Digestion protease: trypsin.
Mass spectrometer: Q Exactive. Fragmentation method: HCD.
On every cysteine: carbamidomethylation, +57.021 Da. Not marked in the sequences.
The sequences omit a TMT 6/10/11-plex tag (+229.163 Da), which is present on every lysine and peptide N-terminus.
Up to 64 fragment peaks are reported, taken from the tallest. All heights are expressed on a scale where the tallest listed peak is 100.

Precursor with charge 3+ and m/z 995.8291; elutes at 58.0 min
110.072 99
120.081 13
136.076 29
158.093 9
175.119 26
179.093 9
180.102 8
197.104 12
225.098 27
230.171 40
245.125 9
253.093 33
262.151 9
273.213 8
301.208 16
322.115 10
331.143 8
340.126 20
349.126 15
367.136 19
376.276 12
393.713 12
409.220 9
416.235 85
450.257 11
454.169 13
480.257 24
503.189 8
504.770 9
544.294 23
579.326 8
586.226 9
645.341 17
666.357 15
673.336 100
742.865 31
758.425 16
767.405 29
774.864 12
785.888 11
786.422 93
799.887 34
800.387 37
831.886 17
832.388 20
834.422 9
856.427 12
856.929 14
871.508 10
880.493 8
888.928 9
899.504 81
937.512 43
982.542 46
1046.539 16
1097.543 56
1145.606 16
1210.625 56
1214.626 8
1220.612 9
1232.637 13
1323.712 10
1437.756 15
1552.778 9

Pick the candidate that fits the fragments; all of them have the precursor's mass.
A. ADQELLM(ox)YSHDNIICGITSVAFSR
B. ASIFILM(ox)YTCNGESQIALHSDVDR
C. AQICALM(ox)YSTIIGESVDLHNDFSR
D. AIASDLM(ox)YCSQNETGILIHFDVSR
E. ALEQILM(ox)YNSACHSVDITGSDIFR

Select A (ADQELLM(ox)YSHDNIICGITSVAFSR). Matched b and y ions by option: 23 for A, 2 for B, 4 for C, 3 for D and 3 for E.

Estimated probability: 0.99
Annotation:
175.12 → y1
262.15 → y2
409.22 → y3
480.26 → y4
579.33 → y5
666.36 → y6
767.41 → y7
880.49 → y8
937.51 → y9
1097.54 → y10
1210.63 → y11
1323.71 → y12
1437.76 → y13
1552.78 → y14
301.21 → b1
416.24 → b2
544.29 → b3
673.34 → b4
786.42 → b5
899.50 → b6
1046.54 → b7
774.86 → b11++
831.89 → b12++
158.09 → y1-NH3
245.13 → y2-NH3
982.54 → b7-CH4SO
1145.61 → b8-CH4SO
1232.64 → b9-CH4SO
273.21 → a1
645.34 → a4
758.43 → a5
871.51 → a6
197.10 → internal SH-CO
225.10 → internal SH
253.09 → internal HD
322.12 → internal SHD-H2O
331.14 → internal ICG
340.13 → internal SHD
367.14 → internal HDN
454.17 → internal SHDN
503.19 → internal YSHD
110.07 → imm. H
120.08 → imm. F
136.08 → imm. Y
230.17 → whole tag
832.39 → b12++ 13C